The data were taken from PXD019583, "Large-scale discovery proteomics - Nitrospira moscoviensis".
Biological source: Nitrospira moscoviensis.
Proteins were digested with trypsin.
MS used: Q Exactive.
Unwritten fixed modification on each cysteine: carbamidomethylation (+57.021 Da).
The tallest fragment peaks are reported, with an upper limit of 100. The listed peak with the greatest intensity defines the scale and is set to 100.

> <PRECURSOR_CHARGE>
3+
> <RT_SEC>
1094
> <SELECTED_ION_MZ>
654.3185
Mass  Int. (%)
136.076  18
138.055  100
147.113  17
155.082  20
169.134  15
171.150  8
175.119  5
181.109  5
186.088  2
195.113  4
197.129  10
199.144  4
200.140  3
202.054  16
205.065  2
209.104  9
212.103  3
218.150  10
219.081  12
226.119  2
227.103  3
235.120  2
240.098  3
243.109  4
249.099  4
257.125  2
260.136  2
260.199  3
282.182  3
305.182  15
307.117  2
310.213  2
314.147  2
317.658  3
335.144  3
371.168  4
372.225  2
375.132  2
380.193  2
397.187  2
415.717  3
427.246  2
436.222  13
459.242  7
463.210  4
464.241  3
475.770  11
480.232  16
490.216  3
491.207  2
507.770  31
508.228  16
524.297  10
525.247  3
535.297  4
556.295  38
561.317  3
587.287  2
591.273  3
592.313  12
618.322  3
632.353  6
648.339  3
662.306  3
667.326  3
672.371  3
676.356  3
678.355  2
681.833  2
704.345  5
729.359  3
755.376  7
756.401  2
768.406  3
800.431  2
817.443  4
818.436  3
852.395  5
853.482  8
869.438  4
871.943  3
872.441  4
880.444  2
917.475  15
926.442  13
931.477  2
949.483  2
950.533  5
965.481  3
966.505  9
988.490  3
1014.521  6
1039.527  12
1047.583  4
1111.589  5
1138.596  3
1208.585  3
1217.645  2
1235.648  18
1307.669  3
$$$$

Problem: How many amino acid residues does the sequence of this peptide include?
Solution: Its length is 19 residues.

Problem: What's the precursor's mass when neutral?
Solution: 1959.934 Da, obtained as 3 × (m/z − 1.00728).

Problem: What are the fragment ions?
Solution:
y(1) +K 147.113
y(2) +A 218.150
y(3) +S 305.182
y(4) +M 436.222
y(5) +V 535.297
y(6) +G 592.313
y(7) +Y 755.376
y(9) +GN 926.442
y(10) +L 1039.527
y(11) +V 1138.596
y(12) +P 1235.648
y(12)²⁺ 618.322
y(17)²⁺ 871.943
b(2) +AM[Oxidation] 219.081
y(2)-H2O 200.140
y(8)-NH3 852.395
y(12)-H2O 1217.645
b(2)-CH4SO 155.082
b(3)-CH4SO 212.103
b(5)-CH4SO 397.187
b(7)-CH4SO 662.306
internal GGQ 243.109
internal PVL 310.213
internal GQQ 314.147
internal GGQQ 371.168
imm(Y) 136.076
y(17)²⁺ iso1 872.441

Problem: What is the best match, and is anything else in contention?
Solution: AM[Oxidation]GGQQHPVLGNYGVMSAK (prob. 99%)